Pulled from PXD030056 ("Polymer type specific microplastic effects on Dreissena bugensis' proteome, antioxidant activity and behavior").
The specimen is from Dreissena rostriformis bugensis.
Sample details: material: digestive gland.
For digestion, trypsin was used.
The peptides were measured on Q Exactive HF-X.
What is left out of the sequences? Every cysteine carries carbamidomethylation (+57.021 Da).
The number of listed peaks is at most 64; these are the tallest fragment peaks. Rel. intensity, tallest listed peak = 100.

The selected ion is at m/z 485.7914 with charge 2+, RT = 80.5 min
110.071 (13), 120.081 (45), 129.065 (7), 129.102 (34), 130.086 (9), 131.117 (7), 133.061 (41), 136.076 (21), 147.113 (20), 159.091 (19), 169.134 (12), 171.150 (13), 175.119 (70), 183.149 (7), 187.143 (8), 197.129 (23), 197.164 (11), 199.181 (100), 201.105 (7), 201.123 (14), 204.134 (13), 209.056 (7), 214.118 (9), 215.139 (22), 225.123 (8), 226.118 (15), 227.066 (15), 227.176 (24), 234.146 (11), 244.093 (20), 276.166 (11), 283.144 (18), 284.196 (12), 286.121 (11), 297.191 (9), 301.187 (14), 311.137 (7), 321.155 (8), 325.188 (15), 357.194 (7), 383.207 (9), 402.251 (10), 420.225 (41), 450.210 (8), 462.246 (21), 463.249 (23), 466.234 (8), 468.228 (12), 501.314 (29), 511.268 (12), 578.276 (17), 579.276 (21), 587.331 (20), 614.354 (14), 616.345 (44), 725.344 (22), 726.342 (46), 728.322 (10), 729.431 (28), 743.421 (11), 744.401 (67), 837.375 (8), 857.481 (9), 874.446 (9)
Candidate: IIGAPVWSK
Confidence in the match: secure, 99%
Other possibilities: n/a
Modified residues: none
Elemental formula: C47H75N11O11
Theoretical neutral mass: 969.5648 Da
Mass error: +3.6 ppm
Cleavages seen: 7 of 8
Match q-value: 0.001
Protein match: Uncharacterized protein (DPMN_116269, A0A9D4KMS4)
Stretches of unproven order: P5-V6
Peaks accounted for:
y1-H2O	129.10
y1-NH3	130.09
y1	147.11
immonium W	159.09
a2	199.18
int(GAP)	226.12
b2	227.18
y2	234.15
b3	284.20
int(GAPV)	325.19
int(PVW)	383.21
y3	420.23
y5	616.35
y7	744.40
y8	857.48